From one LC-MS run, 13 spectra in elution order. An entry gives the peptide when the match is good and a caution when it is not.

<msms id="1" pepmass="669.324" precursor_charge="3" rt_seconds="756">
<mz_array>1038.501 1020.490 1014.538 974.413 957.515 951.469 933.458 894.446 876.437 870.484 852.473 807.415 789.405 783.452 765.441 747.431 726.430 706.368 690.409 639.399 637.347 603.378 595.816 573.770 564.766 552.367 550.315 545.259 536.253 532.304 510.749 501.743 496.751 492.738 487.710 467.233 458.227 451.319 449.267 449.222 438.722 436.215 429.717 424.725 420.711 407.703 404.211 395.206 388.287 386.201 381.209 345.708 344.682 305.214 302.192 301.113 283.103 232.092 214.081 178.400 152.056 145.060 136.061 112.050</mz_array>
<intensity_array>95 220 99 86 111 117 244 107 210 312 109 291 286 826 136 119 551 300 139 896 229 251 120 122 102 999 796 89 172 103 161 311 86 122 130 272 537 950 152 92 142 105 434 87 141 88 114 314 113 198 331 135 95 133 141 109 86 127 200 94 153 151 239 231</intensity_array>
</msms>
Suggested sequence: (tmtpro)-GSTSS(ph)TSGSSGSSTK(tmtpro) (0.90)
Theoretical neutral mass: 2004.9498 Da; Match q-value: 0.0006
Fragment matches: 145.060 (int. SG); 214.081 (int. SGS-H2O); 232.092 (int. SGS); 305.214 (tag ion); 449.267 (b(2)); 451.319 (y(1)); 532.304 (b(3)-H2O); 550.315 (b(3)); 552.367 (y(2)); 637.347 (b(4)); 639.399 (y(3)); 706.368 (b(5)-H3PO4); 726.430 (y(4)); 765.441 (y(5)-H2O); 783.452 (y(5)); 807.415 (b(6)-H3PO4); 852.473 (y(6)-H2O); 870.484 (y(6)); 894.446 (b(7)-H3PO4); 951.469 (b(8)-H3PO4); 957.515 (y(7)); 974.413 (b(7)-H2O); 1014.538 (y(8)); 1038.501 (b(9)-H3PO4)

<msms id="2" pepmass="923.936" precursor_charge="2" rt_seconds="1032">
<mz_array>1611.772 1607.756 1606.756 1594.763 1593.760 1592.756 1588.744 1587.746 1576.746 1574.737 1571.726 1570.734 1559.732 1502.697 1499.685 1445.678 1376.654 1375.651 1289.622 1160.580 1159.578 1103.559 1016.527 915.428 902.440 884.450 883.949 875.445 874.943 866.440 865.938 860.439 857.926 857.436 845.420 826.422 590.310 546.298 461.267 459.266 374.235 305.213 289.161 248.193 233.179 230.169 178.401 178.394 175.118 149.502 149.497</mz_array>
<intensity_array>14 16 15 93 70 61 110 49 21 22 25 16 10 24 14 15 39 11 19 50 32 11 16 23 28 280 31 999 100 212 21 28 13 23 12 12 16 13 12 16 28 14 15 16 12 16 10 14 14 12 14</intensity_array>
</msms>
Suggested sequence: (tmtpro)-S(ph)SEGSLGGQNSGIGGR (0.98)
Theoretical neutral mass: 1845.8543 Da; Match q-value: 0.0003
Fragment matches: 175.118 (y(1)); 289.161 (y(3)); 305.213 (tag ion); 459.266 (y(5)); 461.267 (b(2)-H3PO4); 546.298 (y(6)); 590.310 (b(3)-H3PO4); 845.420 (y(9)); 874.943 (precursor-H3PO4 2+); 902.440 (y(10)); 1159.578 (y(13)); 1375.651 (y(15))

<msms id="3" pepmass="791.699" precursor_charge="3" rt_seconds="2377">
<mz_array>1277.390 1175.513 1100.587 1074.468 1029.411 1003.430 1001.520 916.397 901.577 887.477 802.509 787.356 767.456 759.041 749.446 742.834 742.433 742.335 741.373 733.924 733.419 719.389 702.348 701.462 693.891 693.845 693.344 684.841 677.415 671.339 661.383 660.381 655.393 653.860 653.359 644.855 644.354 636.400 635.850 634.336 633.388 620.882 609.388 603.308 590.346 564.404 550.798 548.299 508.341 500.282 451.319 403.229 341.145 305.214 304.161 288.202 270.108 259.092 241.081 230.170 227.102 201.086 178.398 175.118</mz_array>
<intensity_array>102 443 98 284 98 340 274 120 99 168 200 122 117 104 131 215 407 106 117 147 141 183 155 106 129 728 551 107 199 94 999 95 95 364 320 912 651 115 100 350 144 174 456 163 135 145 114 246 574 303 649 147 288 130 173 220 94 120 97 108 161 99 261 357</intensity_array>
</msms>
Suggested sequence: (tmtpro)-ENLPENVTASES(ph)DAEVER (0.95)
Theoretical neutral mass: 2372.0705 Da; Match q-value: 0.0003
Fragment matches: 175.118 (y(1)); 304.161 (y(2)); 305.214 (tag ion); 341.145 (int. PEN); 403.229 (y(3)); 548.299 (b(2)); 603.308 (y(5)); 633.388 (a(3)); 644.354 (b(3)-NH3); 661.383 (b(3)); 759.041 (precursor-H3PO4 3+); 787.356 (y(7)-H3PO4); 887.477 (b(5)); 916.397 (y(8)-H3PO4); 1001.520 (b(6)); 1003.430 (y(9)-H3PO4); 1074.468 (y(10)-H3PO4); 1100.587 (b(7)); 1175.513 (y(11)-H3PO4)

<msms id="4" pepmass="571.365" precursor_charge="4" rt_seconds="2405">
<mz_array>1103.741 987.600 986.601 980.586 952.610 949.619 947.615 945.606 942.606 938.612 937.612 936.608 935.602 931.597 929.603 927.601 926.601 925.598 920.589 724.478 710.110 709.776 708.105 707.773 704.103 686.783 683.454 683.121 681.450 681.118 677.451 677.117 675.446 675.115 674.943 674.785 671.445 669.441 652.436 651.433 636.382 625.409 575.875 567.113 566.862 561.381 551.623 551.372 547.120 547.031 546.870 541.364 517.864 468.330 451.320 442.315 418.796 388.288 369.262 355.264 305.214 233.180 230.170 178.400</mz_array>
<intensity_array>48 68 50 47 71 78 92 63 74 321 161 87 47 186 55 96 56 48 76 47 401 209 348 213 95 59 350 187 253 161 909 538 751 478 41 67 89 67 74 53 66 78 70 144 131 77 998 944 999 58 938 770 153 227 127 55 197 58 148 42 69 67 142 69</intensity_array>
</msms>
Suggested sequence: (tmtpro)-K(tmtpro)VVVS(ph)PTK(tmtpro)K(tmtpro) (0.98)
Theoretical neutral mass: 2281.4281 Da; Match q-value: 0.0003
Fragment matches: 305.214 (tag ion); 369.262 (b(1) 2+); 418.796 (b(2) 2+); 442.315 (y(2) 2+); 451.320 (y(1)); 468.330 (b(3) 2+); 517.864 (b(4) 2+); 541.364 (y(4) 2+); 546.870 (precursor-H3PO4 4+); 547.120 (precursor-H3PO4 4+ iso1); 566.862 (precursor-H2O 4+); 567.113 (precursor-NH3 4+); 575.875 (y(5)-H3PO4 2+); 625.409 (y(6)-H3PO4 2+); 674.943 (y(7)-H3PO4 2+); 724.478 (y(8)-H3PO4 2+); 1103.741 (b(5)-H3PO4)

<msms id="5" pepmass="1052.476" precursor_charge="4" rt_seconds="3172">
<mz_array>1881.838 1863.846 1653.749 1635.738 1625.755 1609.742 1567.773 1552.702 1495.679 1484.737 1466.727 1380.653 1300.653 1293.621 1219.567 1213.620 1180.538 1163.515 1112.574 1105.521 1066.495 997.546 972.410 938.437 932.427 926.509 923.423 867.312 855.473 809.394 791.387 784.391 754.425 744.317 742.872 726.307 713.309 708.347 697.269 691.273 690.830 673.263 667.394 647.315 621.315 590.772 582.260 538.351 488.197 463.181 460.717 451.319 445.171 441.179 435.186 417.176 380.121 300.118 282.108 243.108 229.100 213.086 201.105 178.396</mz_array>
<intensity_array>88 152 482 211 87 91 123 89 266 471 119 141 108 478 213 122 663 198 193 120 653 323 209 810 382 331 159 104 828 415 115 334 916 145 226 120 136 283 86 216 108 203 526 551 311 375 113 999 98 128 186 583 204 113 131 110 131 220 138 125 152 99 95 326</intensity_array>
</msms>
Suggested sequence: (tmtpro)-SNDSTEQNLSDGTPMPDSYPTT(ph)PSSTDAATSESK(tmtpro) (0.95)
Theoretical neutral mass: 4205.8605 Da
Fragment matches: 201.105 (int. PM-CO); 213.086 (int. PD); 229.100 (int. PM); 243.108 (int. QN); 282.108 (int. PDS-H2O); 300.118 (int. PDS); 380.121 (int. PTT(ph)); 441.179 (int. PMPD); 451.319 (y(1)); 463.181 (int. PDSY); 488.197 (int. PSSTD); 538.351 (y(2)); 621.315 (b(3)); 667.394 (y(3)); 691.273 (int. PMPDSY); 708.347 (b(4)); 742.872 (y(12) 2+); 754.425 (y(4)); 784.391 (y(13)-H3PO4 2+); 791.387 (b(5)-H2O); 809.394 (b(5)); 855.473 (y(5)); 923.423 (y(15)-H2O 2+); 926.509 (y(6)); 932.427 (y(15) 2+); 938.437 (b(6)); 997.546 (y(7)); 1066.495 (b(7)); 1112.574 (y(8)); 1163.515 (y(19) 2+); 1180.538 (b(8)); 1213.620 (y(9)); 1293.621 (b(9)); 1300.653 (y(10)); 1380.653 (b(10)); 1466.727 (y(12)-H2O); 1484.737 (y(12)); 1495.679 (b(11)); 1552.702 (b(12)); 1567.773 (y(13)-H3PO4); 1625.755 (a(13)); 1635.738 (b(13)-H2O); 1653.749 (b(13)); 1863.846 (y(15)); 1881.838 (b(15))

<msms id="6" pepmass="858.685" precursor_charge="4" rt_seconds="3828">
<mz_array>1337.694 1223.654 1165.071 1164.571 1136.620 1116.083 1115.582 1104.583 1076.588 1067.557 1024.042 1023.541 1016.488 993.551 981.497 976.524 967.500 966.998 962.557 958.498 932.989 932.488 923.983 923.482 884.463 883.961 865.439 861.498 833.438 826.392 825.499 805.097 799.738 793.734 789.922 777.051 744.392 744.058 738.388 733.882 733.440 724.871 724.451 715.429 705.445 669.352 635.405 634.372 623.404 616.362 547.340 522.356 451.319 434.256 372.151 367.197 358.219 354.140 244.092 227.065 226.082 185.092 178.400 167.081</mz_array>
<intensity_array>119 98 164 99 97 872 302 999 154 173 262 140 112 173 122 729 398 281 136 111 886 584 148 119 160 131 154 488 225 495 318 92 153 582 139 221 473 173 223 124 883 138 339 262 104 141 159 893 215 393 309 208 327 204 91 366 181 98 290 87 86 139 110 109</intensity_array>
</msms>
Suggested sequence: (tmtpro)-ELSVQDQPSLS(ph)PTSLQNSSSHTTTAK(tmtpro) (0.98)
Theoretical neutral mass: 3430.7114 Da; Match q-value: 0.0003
Fragment matches: 167.081 (int. PS-H2O); 185.092 (int. PS); 244.092 (int. QD); 372.151 (int. QDQ); 434.256 (b(1)); 451.319 (y(1)); 522.356 (y(2)); 547.340 (b(2)); 616.362 (b(3)-H2O); 623.404 (y(3)); 634.372 (b(3)); 669.352 (y(10) 2+); 705.445 (a(4)); 715.429 (b(4)-H2O); 724.451 (y(4)); 724.871 (y(11)-NH3 2+); 733.440 (b(4)); 789.922 (y(12) 2+); 825.499 (y(5)); 833.438 (y(13) 2+); 861.498 (b(5)); 883.961 (y(14) 2+); 884.463 (y(14) 2+ iso1); 923.482 (y(15)-H2O 2+); 923.983 (y(15)-NH3 2+); 932.488 (y(15) 2+); 932.989 (y(15) 2+ iso1); 962.557 (y(6)); 966.998 (y(16)-H3PO4 2+); 967.500 (y(16)-H3PO4 2+ iso1); 976.524 (b(6)); 1023.541 (y(17)-H3PO4 2+); 1024.042 (y(17)-H3PO4 2+ iso1); 1076.588 (a(7)); 1104.583 (b(7)); 1115.582 (y(19)-H3PO4 2+); 1136.620 (y(8)); 1164.571 (y(19) 2+); 1165.071 (y(19) 2+ iso1); 1223.654 (y(9)); 1337.694 (y(10))

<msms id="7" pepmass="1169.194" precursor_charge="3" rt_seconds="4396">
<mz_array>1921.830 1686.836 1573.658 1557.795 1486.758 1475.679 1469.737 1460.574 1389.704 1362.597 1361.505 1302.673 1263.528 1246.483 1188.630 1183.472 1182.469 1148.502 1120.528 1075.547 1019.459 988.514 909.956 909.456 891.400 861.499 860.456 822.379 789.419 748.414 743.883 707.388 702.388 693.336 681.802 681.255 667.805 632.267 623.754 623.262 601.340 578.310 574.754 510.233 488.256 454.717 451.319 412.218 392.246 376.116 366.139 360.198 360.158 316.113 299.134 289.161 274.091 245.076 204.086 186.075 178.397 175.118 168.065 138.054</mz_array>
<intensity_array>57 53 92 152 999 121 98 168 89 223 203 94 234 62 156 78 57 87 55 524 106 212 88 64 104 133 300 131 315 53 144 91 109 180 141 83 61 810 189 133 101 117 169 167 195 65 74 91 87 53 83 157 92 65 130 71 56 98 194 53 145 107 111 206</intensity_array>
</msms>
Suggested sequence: (tmtpro)-SGEDES(ph)QEDVLMDEAPSNLSQASTLQANR (0.99)
Theoretical neutral mass: 3504.5524 Da; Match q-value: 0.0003
Fragment matches: 175.118 (y(1)); 245.076 (int. ED); 289.161 (y(2)); 299.134 (int. PSN); 316.113 (int. DEA); 360.158 (int. LMD); 360.198 (y(3)); 376.116 (int. MDE); 392.246 (b(1)); 412.218 (int. PSNL); 488.256 (y(4)); 578.310 (b(3)); 601.340 (y(5)); 693.336 (b(4)); 702.388 (y(6)); 743.883 (y(14) 2+); 789.419 (y(7)); 822.379 (b(5)); 860.456 (y(8)); 891.400 (b(6)-H3PO4); 988.514 (y(9)); 1019.459 (b(7)-H3PO4); 1075.547 (y(10)); 1148.502 (b(8)-H3PO4); 1188.630 (y(11)); 1246.483 (b(8)); 1263.528 (b(9)-H3PO4); 1302.673 (y(12)); 1361.505 (b(9)); 1362.597 (b(10)-H3PO4); 1389.704 (y(13)); 1460.574 (b(10)); 1469.737 (y(14)-NH3); 1475.679 (b(11)-H3PO4); 1486.758 (y(14)); 1557.795 (y(15)); 1573.658 (b(11)); 1686.836 (y(16)); 1921.830 (b(15)-H3PO4)

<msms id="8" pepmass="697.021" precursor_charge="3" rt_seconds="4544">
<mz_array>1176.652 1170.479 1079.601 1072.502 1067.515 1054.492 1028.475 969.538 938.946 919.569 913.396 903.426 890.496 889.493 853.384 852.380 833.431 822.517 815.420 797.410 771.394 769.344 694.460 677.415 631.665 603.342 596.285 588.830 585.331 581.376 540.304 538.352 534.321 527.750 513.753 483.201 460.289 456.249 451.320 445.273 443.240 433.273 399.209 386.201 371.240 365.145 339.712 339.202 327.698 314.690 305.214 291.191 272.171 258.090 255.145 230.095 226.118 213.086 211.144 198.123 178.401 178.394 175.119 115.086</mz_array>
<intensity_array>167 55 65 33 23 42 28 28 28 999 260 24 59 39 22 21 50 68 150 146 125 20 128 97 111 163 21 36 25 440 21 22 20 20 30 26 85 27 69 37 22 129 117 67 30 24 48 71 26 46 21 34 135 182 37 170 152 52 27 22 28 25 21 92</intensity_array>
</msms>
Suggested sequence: (tmtpro)-QTS(ph)PDPC(cam)PQLPLVPR (0.99)
Theoretical neutral mass: 2088.0400 Da; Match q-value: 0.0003
Fragment matches: 175.119 (y(1)); 198.123 (int. PQ-CO); 211.144 (int. LP); 213.086 (int. PD); 226.118 (int. PQ); 230.095 (int. PC(cam)-CO); 255.145 (y(2)-NH3); 258.090 (int. PC(cam)); 272.171 (y(2)); 291.191 (y(5) 2+); 305.214 (tag ion); 339.202 (int. PQL); 371.240 (y(3)); 433.273 (b(1)); 460.289 (y(8) 2+); 483.201 (int. PC(cam)PQ); 534.321 (b(2)); 540.304 (y(9) 2+); 581.376 (y(5)); 588.830 (y(10) 2+); 596.285 (int. PC(cam)PQL); 603.342 (b(3)-H3PO4); 694.460 (y(6)); 815.420 (b(5)-H3PO4); 822.517 (y(7)); 913.396 (b(5)); 919.569 (y(8)); 1072.502 (b(7)-H3PO4); 1079.601 (y(9)); 1170.479 (b(7)); 1176.652 (y(10))

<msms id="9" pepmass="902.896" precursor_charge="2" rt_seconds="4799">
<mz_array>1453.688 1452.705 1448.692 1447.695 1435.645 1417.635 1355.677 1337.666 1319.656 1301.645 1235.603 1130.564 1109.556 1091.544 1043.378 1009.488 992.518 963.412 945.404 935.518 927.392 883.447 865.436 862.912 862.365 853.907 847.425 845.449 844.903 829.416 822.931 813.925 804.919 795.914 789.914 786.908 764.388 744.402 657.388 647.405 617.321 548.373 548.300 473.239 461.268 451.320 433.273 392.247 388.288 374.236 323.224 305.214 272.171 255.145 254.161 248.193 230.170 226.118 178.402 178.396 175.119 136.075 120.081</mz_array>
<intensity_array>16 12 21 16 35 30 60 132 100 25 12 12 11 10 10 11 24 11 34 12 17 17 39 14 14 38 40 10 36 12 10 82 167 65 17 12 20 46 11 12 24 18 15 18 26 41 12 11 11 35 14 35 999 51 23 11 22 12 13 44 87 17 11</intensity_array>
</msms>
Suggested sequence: (tmtpro)-S(ph)SSS(ph)FTPFIDPR (0.60); (tmtpro)-SS(ph)SS(ph)FTPFIDPR (0.25); (tmtpro)-SSS(ph)S(ph)FTPFIDPR (0.10)
Fragment matches (best match): 120.081 (imm F); 175.119 (y(1)); 254.161 (y(2)-H2O); 255.145 (y(2)-NH3); 272.171 (y(2)); 305.214 (tag ion); 461.268 (b(2)-H3PO4); 473.239 (int. PFID); 548.300 (b(3)-H3PO4); 744.402 (y(6)); 845.449 (y(7)); 853.907 (precursor-H3PO4 2+); 862.365 (b(5)-H3PO4); 963.412 (b(6)-H3PO4); 992.518 (y(8)); 1043.378 (b(6)-H2O); 1235.603 (y(11)-H3PO4); 1435.645 (b(10)-H3PO4)

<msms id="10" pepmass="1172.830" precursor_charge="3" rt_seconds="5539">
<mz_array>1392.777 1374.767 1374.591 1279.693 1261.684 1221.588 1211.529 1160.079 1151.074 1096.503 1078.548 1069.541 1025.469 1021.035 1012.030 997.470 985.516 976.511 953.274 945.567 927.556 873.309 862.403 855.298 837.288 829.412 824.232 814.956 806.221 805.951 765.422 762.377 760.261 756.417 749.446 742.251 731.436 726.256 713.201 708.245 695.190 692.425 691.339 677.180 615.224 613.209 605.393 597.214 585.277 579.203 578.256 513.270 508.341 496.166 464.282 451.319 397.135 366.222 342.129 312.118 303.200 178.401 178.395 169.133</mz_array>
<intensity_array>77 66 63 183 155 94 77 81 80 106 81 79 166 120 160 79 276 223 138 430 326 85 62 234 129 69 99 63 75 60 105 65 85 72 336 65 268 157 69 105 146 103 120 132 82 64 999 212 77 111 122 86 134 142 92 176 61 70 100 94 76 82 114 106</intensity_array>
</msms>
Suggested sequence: (ac)-AS(ph)ESDTEEFYDAPEDVHLGGGYPVGS(ph)PGK(tmtpro) (0.20); (ac)-AS(ph)ES(ph)DTEEFYDAPEDVHLGGGYPVGSPGK(tmtpro) (0.20); (ac)-ASES(ph)DTEEFYDAPEDVHLGGGYPVGS(ph)PGK(tmtpro) (0.15); (ac)-AS(ph)ESDT(ph)EEFYDAPEDVHLGGGYPVGSPGK(tmtpro) (0.15)
Fragment matches (best match): 303.200 (y(3) 2+); 312.118 (b(3)-H3PO4); 342.129 (int. PED); 366.222 (y(5)-H3PO4 2+); 451.319 (y(1)); 464.282 (y(7)-H3PO4 2+); 508.341 (y(2)); 513.270 (y(7) 2+); 578.256 (int. PEDVH); 605.393 (y(3)); 615.224 (b(6)-H3PO4); 691.339 (int. PEDVHL); 695.190 (b(6)-H2O); 713.201 (b(6)); 731.436 (y(5)-H3PO4); 756.417 (y(13)-H3PO4 2+); 805.951 (y(14)-H3PO4 2+); 824.232 (b(7)-H2O); 829.412 (y(5)); 873.309 (b(8)-H3PO4); 927.556 (y(7)-H3PO4); 953.274 (b(8)-H2O); 976.511 (y(17)-H3PO4 2+); 1012.030 (y(18)-H3PO4 2+); 1069.541 (y(19)-H3PO4 2+); 1151.074 (y(20)-H3PO4 2+); 1261.684 (y(11)-H3PO4); 1374.767 (y(12)-H3PO4)

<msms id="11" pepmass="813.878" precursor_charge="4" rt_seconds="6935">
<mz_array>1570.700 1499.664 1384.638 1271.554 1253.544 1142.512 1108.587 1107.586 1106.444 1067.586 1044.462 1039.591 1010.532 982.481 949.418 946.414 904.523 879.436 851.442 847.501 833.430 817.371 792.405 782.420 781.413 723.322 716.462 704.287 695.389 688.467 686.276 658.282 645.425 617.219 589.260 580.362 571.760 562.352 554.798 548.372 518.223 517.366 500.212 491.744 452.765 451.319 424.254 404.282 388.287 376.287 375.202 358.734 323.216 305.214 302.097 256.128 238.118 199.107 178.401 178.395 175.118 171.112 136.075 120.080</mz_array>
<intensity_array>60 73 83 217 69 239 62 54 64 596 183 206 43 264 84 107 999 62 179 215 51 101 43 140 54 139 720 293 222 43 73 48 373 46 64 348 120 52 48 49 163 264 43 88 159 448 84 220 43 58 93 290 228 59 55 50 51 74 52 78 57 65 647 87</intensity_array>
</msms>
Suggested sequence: (tmtpro)-VLQAMGYPTGFDADIEC(cam)MS(ph)SDEK(tmtpro) (0.98)
Theoretical neutral mass: 3251.4723 Da
Fragment matches: 120.080 (imm F); 136.075 (imm Y); 171.112 (int. PT-CO); 199.107 (int. PT); 238.118 (int. PTG-H2O); 256.128 (int. PTG); 302.097 (int. DAD); 305.214 (tag ion); 376.287 (a(1)); 404.282 (b(1)); 451.319 (y(1)); 491.744 (y(6)-H3PO4 2+); 517.366 (b(2)); 518.223 (int. PTGFD); 562.352 (y(2)-H2O); 571.760 (y(7)-H3PO4 2+); 580.362 (y(2)); 589.260 (int. PTGFDA); 645.425 (b(3)); 688.467 (a(4)); 695.389 (y(3)); 716.462 (b(4)); 782.420 (y(4)); 847.501 (b(5)); 851.442 (y(5)-H3PO4); 904.523 (b(6)); 949.418 (y(5)); 982.481 (y(6)-H3PO4); 1039.591 (a(7)); 1044.462 (y(16)-H3PO4 2+); 1067.586 (b(7)); 1142.512 (y(7)-H3PO4); 1271.554 (y(8)-H3PO4); 1384.638 (y(9)-H3PO4); 1499.664 (y(10)-H3PO4); 1570.700 (y(11)-H3PO4)

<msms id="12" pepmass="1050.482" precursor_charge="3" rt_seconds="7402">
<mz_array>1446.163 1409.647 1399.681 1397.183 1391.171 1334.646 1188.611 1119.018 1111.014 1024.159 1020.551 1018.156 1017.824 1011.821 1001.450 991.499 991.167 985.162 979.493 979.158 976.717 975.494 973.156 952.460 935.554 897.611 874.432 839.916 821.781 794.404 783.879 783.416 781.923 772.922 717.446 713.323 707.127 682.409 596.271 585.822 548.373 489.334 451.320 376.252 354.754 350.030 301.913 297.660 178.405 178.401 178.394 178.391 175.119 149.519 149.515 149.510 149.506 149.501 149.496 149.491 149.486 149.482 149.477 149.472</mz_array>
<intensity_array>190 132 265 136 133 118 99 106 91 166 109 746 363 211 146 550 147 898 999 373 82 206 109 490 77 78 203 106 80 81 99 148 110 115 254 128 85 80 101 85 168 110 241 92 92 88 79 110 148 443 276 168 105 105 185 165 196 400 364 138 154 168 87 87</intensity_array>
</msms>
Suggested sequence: (tmtpro)-ALLDSSENC(cam)DRLS(ph)SS(ph)PGLFGAFSVR (0.45); (tmtpro)-ALLDS(ph)SENC(cam)DRLSSS(ph)PGLFGAFSVR (0.15); (tmtpro)-ALLDSS(ph)ENC(cam)DRLSSS(ph)PGLFGAFSVR (0.10); (tmtpro)-ALLDSSENC(cam)DRLS(ph)S(ph)SPGLFGAFSVR (0.05)
Fragment matches (best match): 175.119 (y(1)); 376.252 (b(1)); 489.334 (b(2)); 717.446 (b(4)); 783.416 (y(7)); 839.916 (b(12) 2+); 874.432 (b(13)-H3PO4 2+); 1001.450 (b(15)-H3PO4 2+); 1017.824 (precursor-H3PO4 3+); 1018.156 (precursor-H3PO4 3+ iso1); 1020.551 (b(7)); 1409.647 (b(10))

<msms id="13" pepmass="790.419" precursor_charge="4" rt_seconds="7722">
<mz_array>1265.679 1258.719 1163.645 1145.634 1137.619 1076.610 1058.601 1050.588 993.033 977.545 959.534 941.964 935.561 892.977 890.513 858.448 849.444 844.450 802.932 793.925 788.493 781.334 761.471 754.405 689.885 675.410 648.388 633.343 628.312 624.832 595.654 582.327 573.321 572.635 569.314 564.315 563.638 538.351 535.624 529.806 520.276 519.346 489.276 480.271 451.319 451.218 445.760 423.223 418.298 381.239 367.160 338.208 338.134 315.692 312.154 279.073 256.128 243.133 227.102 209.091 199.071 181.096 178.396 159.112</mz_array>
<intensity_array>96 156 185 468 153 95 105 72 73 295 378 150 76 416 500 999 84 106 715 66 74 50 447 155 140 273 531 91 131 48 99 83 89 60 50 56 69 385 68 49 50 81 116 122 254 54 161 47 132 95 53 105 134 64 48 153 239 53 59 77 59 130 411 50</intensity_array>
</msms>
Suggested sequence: (tmtpro)-ITELESVSLPT(ph)PEIQSDFLHSK(tmtpro) (0.99)
Theoretical neutral mass: 3157.6445 Da; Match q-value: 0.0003
Fragment matches: 209.091 (int. PE-H2O); 227.102 (int. PE); 243.133 (int. EL); 279.073 (int. PT(ph)); 338.208 (y(3) 2+); 418.298 (b(1)); 451.319 (y(1)); 519.346 (b(2)); 535.624 (y(11) 3+); 538.351 (y(2)); 569.314 (y(7) 2+); 624.832 (y(8)-NH3 2+); 628.312 (y(13) 3+); 633.343 (y(8) 2+); 648.388 (b(3)); 675.410 (y(3)); 689.885 (y(9) 2+); 754.405 (y(10) 2+); 761.471 (b(4)); 788.493 (y(4)); 793.925 (y(11)-H2O 2+); 802.932 (y(11) 2+); 844.450 (y(12)-H3PO4 2+); 890.513 (b(5)); 892.977 (y(13)-H3PO4 2+); 935.561 (y(5)); 941.964 (y(13) 2+); 959.534 (b(6)-H2O); 977.545 (b(6)); 993.033 (y(15)-H3PO4 2+); 1050.588 (y(6)); 1058.601 (b(7)-H2O); 1076.610 (b(7)); 1137.619 (y(7)); 1145.634 (b(8)-H2O); 1163.645 (b(8)); 1258.719 (b(9)-H2O); 1265.679 (y(8))

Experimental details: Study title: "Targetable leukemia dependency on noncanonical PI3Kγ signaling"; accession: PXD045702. The sample is from Homo sapiens. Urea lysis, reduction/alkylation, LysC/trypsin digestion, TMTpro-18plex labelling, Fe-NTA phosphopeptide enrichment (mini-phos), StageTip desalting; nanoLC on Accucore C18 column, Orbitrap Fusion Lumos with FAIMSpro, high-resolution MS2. Experimental condition: extract: phosphopeptide enrichment (Fe-NTA). The proteins were cleaved with trypsin. Mass spectrometer: Orbitrap Fusion Lumos. Fragmentation method: HCD.